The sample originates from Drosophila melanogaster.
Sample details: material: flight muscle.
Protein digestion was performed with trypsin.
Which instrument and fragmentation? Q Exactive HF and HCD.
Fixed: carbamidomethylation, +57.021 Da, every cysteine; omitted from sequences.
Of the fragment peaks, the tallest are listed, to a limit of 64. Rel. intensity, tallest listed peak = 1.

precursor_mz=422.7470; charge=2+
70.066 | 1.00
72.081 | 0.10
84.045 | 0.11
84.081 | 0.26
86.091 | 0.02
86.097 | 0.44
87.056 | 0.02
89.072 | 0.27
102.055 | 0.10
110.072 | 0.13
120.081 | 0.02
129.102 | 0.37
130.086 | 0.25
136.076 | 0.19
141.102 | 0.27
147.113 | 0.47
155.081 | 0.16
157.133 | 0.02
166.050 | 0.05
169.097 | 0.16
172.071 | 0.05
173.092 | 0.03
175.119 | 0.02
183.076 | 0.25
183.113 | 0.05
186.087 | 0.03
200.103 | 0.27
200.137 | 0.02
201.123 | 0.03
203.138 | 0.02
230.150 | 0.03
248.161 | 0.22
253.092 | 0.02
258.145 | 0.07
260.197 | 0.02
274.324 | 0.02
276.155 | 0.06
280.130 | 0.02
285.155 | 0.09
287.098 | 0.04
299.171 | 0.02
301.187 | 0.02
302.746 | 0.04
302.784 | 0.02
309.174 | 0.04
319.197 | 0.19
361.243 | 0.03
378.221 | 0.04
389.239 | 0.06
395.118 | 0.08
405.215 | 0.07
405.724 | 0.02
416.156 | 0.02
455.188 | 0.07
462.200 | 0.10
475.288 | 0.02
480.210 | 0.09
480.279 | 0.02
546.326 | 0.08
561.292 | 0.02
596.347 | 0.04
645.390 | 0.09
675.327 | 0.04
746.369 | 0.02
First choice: AQVANLTK, very high, 99%
Monoisotopic mass: 843.4814 Da; Mass error: -2.3 ppm; Intensity explained: 45%; Organism: Drosophila melanogaster
What each peak is: 147.113 (y1); 248.161 (y2); 361.243 (y3); 475.288 (y4); 546.326 (y5); 645.390 (y6); 200.103 (b2); 299.171 (b3); 129.102 (y1-H2O); 130.086 (y1-NH3); 230.150 (y2-H2O); 378.221 (y7-H2O^2); 183.076 (b2-NH3); 285.155 (VAN internal); 72.081 (immonium V); 84.045 (immonium Q-NH3); 84.081 (immonium K-NH3); 86.097 (immonium L/I); 87.056 (immonium N)